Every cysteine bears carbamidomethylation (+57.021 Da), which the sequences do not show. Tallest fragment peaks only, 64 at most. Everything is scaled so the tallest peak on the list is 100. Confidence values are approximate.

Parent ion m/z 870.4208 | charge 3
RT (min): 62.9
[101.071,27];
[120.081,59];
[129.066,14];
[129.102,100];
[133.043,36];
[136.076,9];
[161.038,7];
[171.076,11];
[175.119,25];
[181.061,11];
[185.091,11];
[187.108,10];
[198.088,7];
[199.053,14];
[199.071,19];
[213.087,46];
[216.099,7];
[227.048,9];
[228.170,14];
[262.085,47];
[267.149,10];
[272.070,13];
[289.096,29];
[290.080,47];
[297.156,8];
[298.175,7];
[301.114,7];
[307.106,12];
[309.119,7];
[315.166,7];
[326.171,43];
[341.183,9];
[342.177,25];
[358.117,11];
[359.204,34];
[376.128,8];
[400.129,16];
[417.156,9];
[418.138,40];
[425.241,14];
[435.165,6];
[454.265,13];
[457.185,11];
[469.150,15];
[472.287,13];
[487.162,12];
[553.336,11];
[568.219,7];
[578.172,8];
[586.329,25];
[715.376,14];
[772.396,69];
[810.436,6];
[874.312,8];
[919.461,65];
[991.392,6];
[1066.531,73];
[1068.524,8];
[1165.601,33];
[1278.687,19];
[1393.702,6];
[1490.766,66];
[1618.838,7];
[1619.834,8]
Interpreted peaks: y1 175.12; y3 359.20; y4 472.29; y5 586.33; y6 715.38; y7 772.40; y8 919.46; y9 1066.53; y10 1165.60; y11 1278.69; y12 1393.70; y13 1490.77; b2 290.08; b3 418.14; b4 578.17; b8 991.39; y3-NH3 342.18; b2-H2O 272.07; b3-H2O 400.13; b7-H2O 874.31; a1 133.04; a2 262.09; internal-PS 185.09; internal-SV 187.11; internal-QS-H2O 198.09; internal-PD 213.09; internal-QS 216.10; internal-VK 228.17; internal-QC 289.10; internal-QSV-H2O 297.16; internal-LPS 298.18; internal-GEN 301.11; internal-QSV 315.17; internal-PDI 326.17; internal-KPD 341.18; internal-CQS-H2O 358.12; internal-CQS 376.13; internal-QCQ 417.16; internal-PDIV 425.24; internal-KPDI 454.27; immonium Q 101.07; immonium F 120.08
Rank 1: CEQCQSVVKPDIVFFGENLPSR
Est. probability: 99%
Other possibilities: n/a
Modifications: only the fixed ones
Precursor error: -0.3 ppm
Bond coverage: 16 of 21
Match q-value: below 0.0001
Protein match: NAD-dependent protein deacetylase sirtuin-2 (Sirt2, Q8VDQ8)
Residues: 221-242

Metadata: The sample material stems from Mus musculus. Experimental condition: strain: C57BL/6J; material: hippocampus; time: 7 days after status epilepticus induction. Digestion: trypsin. Instrument | Q Exactive.